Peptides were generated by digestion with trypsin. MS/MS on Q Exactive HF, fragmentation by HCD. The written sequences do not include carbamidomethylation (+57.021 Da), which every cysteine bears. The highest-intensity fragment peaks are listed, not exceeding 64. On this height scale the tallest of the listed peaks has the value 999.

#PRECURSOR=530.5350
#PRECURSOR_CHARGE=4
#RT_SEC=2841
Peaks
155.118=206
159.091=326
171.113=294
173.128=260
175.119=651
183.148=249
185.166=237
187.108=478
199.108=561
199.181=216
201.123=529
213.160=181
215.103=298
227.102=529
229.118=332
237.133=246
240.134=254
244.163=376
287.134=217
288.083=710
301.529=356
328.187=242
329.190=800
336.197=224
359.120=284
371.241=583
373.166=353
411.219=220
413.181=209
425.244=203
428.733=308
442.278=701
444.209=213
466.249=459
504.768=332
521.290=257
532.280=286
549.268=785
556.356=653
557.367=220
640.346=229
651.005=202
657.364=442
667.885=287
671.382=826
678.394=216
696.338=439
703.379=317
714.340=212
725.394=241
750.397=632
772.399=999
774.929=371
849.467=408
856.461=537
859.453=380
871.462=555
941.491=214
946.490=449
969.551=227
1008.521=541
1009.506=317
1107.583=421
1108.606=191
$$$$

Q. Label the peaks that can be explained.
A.
175.119  y1
442.278  y4
657.364  y6
329.190  y6(2+)
772.399  y7
871.462  y8
1008.521  y9
504.768  y9(2+)
1107.583  y10
667.885  y12(2+)
725.394  y13(2+)
774.929  y14(2+)
946.490  y17(2+)
171.113  b2
425.244  y4-NH3
640.346  y6-NH3
288.083  internal-GDD
328.187  internal-DLV
359.120  internal-AGDD

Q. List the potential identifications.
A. VAGDDLVDKVVHVDQSPIGR
Estimated confidence: 99%

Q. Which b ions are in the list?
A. b2.

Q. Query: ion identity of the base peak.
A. m/z 772.399 is identified as y7, representing the last 7 residues (DQSPIGR), charge 1+.

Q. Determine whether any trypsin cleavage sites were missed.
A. 1 left uncut: after K9.

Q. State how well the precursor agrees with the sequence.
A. A theoretical m/z of 530.5340 puts the error at +1.9 ppm.